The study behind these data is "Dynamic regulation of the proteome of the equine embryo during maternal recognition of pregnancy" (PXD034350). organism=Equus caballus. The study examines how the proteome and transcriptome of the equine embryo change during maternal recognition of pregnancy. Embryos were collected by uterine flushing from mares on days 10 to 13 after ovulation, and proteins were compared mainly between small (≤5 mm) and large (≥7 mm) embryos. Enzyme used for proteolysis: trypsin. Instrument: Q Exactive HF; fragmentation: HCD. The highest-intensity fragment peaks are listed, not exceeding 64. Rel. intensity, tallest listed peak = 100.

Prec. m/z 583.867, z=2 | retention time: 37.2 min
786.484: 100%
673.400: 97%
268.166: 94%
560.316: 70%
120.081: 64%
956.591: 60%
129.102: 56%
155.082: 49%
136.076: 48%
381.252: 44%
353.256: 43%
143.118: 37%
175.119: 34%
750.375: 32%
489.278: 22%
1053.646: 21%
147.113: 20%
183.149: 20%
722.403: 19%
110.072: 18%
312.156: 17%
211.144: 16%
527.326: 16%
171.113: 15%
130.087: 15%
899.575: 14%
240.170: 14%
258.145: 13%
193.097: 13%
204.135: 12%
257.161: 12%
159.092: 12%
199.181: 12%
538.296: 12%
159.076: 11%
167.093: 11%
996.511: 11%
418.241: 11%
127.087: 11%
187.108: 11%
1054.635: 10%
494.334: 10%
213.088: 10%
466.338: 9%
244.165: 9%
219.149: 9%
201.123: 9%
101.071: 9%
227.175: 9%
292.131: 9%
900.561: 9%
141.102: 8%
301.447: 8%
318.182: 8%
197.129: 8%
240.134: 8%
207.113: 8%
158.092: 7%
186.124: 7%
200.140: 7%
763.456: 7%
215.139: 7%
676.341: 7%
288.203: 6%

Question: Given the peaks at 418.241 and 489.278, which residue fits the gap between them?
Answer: Observed 71.037, residue mass 71.037, matched to alanine (A).

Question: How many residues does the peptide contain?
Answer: Residues: 12.

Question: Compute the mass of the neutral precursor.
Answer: The m/z less the proton mass (1.00728), all multiplied by 2, is 1165.719 Da.

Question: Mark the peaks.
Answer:
  127.087 int PG-28
  143.118 int GI-28
  155.082 int PG
  158.092 y1-17
  159.076 int AS
  171.113 int GI
  175.119 y1
  183.149 a2
  199.181 int II-28
  211.144 b2
  227.175 int II
  240.170 a3
  257.161 y2-17
  268.166 b3
  353.256 a4
  381.252 b4
  418.241 y4
  466.338 a5
  489.278 y5
  494.334 b5
  527.326 y11^2
  560.316 y6
  673.400 y7
  786.484 y8
  899.575 y9
  956.591 y10
  1053.646 y11

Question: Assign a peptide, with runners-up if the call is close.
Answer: IPGIIIAASGVR
Estimated confidence: 99%

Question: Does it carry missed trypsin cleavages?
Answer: No missed sites.

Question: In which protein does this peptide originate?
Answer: DNA replication licensing factor MCM5 (MCM5, A0A9L0RYX5), residues 151 to 162.